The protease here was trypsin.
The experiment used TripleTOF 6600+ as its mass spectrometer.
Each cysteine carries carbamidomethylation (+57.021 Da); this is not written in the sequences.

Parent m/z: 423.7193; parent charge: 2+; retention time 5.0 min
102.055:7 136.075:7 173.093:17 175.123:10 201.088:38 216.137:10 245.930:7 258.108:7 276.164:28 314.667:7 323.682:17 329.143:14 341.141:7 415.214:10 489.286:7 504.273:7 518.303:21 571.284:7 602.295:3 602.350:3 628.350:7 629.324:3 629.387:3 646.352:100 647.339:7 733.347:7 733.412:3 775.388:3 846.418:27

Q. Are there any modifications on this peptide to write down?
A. No, nothing to report.

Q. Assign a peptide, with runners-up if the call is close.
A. AEQELTR (prob. 95%)

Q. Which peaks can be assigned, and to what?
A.
| m/z | ion |
|---|---|
| 646.352 | y5 |
| 201.088 | b2 |
| 276.164 | y2 |
| 518.303 | y4 |
| 173.093 | a2 |
| 323.682 | y5²⁺ |
| 329.143 | b3 |
| 415.214 | precursor-NH3²⁺ |
| 102.055 | imm E |
| 258.108 | int EQ |
| 628.350 | y5-H2O |
| 629.324 | y5-NH3 |
| 775.388 | y6 |

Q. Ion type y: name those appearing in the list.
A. y2, y4, y5 and y6.

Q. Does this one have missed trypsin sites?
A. Zero.